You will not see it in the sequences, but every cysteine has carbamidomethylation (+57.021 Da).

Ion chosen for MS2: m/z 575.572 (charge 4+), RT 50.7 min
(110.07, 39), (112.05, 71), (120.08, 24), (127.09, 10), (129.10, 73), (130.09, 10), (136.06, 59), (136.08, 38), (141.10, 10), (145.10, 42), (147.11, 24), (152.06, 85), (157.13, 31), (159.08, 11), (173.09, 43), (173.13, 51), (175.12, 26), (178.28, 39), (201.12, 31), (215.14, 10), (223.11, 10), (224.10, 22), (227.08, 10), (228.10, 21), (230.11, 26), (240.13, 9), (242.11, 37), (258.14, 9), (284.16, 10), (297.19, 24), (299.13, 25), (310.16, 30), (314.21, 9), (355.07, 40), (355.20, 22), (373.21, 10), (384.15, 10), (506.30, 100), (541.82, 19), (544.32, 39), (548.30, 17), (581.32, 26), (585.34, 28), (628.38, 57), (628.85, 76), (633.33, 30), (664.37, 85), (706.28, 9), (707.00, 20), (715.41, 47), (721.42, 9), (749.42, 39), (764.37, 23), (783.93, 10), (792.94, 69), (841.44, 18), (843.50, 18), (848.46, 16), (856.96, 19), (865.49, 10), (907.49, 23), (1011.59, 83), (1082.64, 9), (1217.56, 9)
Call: ATSLLTQSGLASSAPAKSPGAQKK (prob. 99%)
PTMs: none | Molecular formula: C98H171N29O34 | Matched intensity: 57% | Cleavages seen: 14 of 23 | Source protein: Ribosomal L1 domain-containing protein 1 (Rsl1d1, Q8BVY0) | Residues: 309-332 | Precursor neutral mass: 2298.259 Da
Peaks accounted for: 129.10 = y1-H2O, 130.09 = y1-NH3, 145.10 = a2, 147.11 = y1, 159.08 = internal-AS, 173.09 = b2, 173.13 = internal-SL-CO, 201.12 = internal-SL, 215.14 = internal-LT, 230.11 = internal-TQ, 240.13 = internal-APA, 242.11 = b3-H2O, 258.14 = internal-SGL, 297.19 = internal-PAK, 314.21 = internal-SLL, 355.20 = b4-H2O, 373.21 = b4, 506.30 = y10(2+), 541.82 = y11(2+), 585.34 = y12(2+), 628.38 = y6, 628.85 = y13(2+), 664.37 = y14(2+), 749.42 = y16(2+), 783.93 = b17-H2O(2+), 792.94 = b17(2+), 841.44 = b9-H2O, 843.50 = y8, 848.46 = y18-NH3(2+), 856.96 = y18(2+), 907.49 = y19(2+), 1011.59 = y10, 1082.64 = y11

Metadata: Sample from Mus musculus. Enzyme used for proteolysis: trypsin. Note that the data were acquired on LTQ Orbitrap with HCD fragmentation.